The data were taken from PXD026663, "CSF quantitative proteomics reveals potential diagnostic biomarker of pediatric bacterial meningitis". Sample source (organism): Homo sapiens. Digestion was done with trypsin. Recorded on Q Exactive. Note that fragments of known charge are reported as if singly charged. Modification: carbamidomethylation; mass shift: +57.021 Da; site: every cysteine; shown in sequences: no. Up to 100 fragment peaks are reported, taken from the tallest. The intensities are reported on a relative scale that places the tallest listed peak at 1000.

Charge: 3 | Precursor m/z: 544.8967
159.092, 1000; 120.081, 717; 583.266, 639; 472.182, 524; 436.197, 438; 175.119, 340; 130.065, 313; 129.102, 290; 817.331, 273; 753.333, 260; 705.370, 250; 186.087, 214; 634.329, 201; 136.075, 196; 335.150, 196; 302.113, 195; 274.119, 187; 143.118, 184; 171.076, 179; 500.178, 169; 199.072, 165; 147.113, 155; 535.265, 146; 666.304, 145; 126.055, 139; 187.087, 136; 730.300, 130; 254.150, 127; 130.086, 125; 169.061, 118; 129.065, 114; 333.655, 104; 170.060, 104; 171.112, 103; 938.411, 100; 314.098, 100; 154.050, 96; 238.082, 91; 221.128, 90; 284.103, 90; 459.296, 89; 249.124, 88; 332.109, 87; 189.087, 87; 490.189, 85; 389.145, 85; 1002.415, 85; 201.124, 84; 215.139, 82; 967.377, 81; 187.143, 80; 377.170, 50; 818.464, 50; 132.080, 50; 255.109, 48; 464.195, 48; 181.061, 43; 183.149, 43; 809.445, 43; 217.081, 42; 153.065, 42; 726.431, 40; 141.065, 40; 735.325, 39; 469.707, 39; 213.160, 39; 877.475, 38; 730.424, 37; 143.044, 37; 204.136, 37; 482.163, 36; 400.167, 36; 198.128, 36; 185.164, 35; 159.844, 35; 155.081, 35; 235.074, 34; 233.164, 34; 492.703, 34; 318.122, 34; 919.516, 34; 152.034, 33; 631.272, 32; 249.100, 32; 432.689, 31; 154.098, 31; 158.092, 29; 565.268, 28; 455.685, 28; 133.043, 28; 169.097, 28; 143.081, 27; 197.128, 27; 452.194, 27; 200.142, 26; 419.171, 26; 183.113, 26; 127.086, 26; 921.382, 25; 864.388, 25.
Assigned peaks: 175.119 (y1 +R), 335.150 (y2 +C), 436.197 (y3 +T), 583.266 (y4 +F), 730.300 (y5 +M[+15.9949]), 817.331 (y6 +S), 1002.415 (y8 +GQ), 217.081 (b2 +ES), 332.109 (b3 +D), 631.272 (b5 +WL), 158.092 (y1-NH3), 318.122 (y2-NH3), 419.171 (y3-NH3), 666.304 (y5-CH4SO), 753.333 (y6-CH4SO), 400.167 (y6-H2O++), 464.195 (y7-H2O++), 938.411 (y8-CH4SO), 492.703 (y8-H2O++), 199.072 (b2-H2O), 314.098 (b3-H2O), 500.178 (b4-H2O), 189.087 (a2), 389.145 (internal SDW), 120.081 (Imm-F), 133.043 (Imm-C(cam)), 159.092 (Imm-W)
Assignment: ESDWLGQSM[+15.9949]FTCR [high, 99%]
Molecular formula: C68H101N19O24S2 | Calculated monoisotopic mass: 1631.6708 Da | Precursor mass error: -1.6 ppm | Backbone bonds with an ion: 9 of 12 | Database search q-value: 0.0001 | Protein: Immunoglobulin heavy constant mu (IGHM, P01871) | Position in protein: 186-198 | Measured neutral mass: 1631.668 Da | Order not shown by the fragments: E1-S2, W4-L5, G6-Q7